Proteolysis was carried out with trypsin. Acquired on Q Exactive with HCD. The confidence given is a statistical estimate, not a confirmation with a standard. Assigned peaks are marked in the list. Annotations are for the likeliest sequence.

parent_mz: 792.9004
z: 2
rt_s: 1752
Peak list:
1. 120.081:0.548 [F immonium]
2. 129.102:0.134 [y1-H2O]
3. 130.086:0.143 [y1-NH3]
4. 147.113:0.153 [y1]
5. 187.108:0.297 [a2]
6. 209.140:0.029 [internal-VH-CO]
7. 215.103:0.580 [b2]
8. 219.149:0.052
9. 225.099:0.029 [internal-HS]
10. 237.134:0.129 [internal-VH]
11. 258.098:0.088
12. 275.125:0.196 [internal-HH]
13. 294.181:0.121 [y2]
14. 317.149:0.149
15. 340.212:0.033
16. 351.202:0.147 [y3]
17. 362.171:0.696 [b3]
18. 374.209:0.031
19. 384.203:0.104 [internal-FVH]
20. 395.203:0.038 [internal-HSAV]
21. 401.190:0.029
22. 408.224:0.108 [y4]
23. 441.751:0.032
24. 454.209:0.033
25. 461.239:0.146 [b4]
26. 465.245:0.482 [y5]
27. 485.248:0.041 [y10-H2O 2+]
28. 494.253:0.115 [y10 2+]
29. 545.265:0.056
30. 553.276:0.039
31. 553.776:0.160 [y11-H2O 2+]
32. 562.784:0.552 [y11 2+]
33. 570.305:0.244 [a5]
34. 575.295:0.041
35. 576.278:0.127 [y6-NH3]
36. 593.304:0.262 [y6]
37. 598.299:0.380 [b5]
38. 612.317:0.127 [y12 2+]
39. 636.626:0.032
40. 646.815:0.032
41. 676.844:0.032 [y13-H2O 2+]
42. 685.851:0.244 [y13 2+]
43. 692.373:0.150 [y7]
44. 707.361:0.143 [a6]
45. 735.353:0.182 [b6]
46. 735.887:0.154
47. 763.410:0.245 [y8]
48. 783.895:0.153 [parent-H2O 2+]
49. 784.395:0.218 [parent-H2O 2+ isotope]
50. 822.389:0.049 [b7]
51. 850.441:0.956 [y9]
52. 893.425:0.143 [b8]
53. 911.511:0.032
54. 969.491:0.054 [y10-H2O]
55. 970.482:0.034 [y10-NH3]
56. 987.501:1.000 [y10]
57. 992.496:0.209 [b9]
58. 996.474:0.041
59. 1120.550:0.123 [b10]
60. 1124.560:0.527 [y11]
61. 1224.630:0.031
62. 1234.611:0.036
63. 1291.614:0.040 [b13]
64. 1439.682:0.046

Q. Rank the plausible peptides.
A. DVFVHHSAVQGGGFK
Confidence: 99%

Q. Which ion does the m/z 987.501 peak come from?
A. m/z 987.501, ion y10, the last 10 residues (HSAVQGGGFK), charge 1+.